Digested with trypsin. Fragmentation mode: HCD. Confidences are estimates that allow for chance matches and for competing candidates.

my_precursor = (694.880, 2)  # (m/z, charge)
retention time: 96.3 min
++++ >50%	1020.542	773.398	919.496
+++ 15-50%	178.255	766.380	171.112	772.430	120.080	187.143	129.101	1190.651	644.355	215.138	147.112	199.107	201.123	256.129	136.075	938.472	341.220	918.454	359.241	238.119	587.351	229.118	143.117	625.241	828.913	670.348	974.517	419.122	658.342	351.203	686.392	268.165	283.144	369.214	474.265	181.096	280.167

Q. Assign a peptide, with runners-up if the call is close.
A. TPGLTFNAIDLAR (99%)

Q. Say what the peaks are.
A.
359.241: y3
474.265: y4
587.351: y5
772.430: y7
919.496: y8
1020.542: y9
1190.651: y11
644.355: y12++
199.107: b2
256.129: b3
369.214: b4
181.096: b2-H2O
238.119: b3-H2O
351.203: b4-H2O
171.112: a2
341.220: a4
187.143: internal-LT-CO
201.123: internal-ID-CO
215.138: internal-LT
229.118: internal-ID
268.165: internal-PGL
120.080: immonium F

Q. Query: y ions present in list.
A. y3, y4, y5, y7, y8, y9, y11 and y12.